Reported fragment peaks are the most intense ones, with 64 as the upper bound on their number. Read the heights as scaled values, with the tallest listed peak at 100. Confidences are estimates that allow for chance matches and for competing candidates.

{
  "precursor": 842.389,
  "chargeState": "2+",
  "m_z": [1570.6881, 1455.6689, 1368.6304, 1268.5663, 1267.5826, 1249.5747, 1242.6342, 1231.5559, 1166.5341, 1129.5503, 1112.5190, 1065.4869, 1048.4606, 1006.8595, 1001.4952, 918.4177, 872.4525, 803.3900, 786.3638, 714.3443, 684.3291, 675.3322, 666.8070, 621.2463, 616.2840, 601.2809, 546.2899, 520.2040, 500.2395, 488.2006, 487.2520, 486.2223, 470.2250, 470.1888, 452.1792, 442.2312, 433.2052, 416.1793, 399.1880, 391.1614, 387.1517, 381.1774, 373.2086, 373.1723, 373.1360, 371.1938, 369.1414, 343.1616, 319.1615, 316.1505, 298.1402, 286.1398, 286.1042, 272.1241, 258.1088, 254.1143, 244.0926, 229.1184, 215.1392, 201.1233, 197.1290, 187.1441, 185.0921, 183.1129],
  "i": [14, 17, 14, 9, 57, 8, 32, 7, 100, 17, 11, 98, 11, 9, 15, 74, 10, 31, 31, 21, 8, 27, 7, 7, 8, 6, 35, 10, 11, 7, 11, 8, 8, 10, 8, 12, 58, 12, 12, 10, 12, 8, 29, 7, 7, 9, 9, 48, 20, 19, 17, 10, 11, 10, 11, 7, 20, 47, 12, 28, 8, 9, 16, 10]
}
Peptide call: IDSTTTFDQEINGDK
Estimated confidence: 99%
Next best: n/a
PTMs: none | Explained intensity: 66% | Cleavages seen: 12 of 14 | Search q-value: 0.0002 | Source protein: Kelch repeat-containing protein 1 (KEL1, P38853) | Measured neutral mass: 1682.763 Da | Order taken from the database: G13-K15
Identified fragments:
ion	m/z
a2+	201.12
b2+	229.12
internal DQ	244.09
internal QE	258.11
b3-H2O+	298.14
b3+	316.15
y3+	319.16
internal QEI	371.19
internal DQE	373.14
internal FDQ	391.16
b4-H2O+	399.19
y4-NH3+	416.18
y4+	433.21
internal DQEI	486.22
b5-H2O+	500.24
internal FDQE	520.20
y5+	546.29
b6-H2O+	601.28
y6+	675.33
y7-NH3+	786.36
y7+	803.39
y8+	918.42
y9-NH3+	1048.46
y9+	1065.49
y10+	1166.53
y11-H2O+	1249.57
y11+	1267.58
y12+	1368.63
y13+	1455.67
y14+	1570.69

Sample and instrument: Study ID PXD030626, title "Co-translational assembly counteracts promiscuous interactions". The specimen is from Saccharomyces cerevisiae. Conditions of this sample: material: affinity pull-down eluate. Enzymatic digestion was performed using trypsin. Source instrument: Orbitrap Fusion Lumos. Fragments with a clear isotope pattern were recalculated as singly charged ions.